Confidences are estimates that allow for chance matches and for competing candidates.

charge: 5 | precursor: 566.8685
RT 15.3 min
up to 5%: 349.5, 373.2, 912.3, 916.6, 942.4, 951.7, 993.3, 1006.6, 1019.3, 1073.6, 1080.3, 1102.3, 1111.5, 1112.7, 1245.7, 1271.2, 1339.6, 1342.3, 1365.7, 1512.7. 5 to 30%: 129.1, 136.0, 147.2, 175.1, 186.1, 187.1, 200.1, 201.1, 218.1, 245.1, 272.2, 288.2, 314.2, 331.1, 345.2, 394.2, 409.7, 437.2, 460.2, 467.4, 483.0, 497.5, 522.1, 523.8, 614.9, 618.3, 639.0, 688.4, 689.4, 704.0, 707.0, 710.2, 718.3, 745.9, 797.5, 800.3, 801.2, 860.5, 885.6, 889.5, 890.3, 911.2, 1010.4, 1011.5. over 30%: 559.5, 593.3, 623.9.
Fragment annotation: y1 (175.1), b2 (186.1), y2-NH3 (314.2), y2 (331.1), y5²⁺ (345.2), y6²⁺ (409.7), y7²⁺ (467.4), y8²⁺ (523.8), y9²⁺ (559.5), y10²⁺ (623.9), y11²⁺ (688.4), y5 (689.4), y12²⁺ (745.9), y6-H2O (800.3), y14²⁺ (860.5), b10 (1010.4), y17²⁺ (1011.5), b11 (1111.5)
Match: ANGNARPETVTNDDEEALDEETKRR
Confidence: 0.99
Next best: -
Modifications: none
Chemical formula: C112H184N38O48
Mass error: -2.3 ppm
Share of listed intensity explained: 36%
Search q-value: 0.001
Protein match: RNA-binding protein 25 (Rbm25, B2RY56)
Protein positions: 178-202
Taxon: Mus musculus

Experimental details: Digestion: trypsin. How were the spectra acquired? On Orbitrap Fusion, using HCD. Fragment m/z values are accurate only to about 0.5.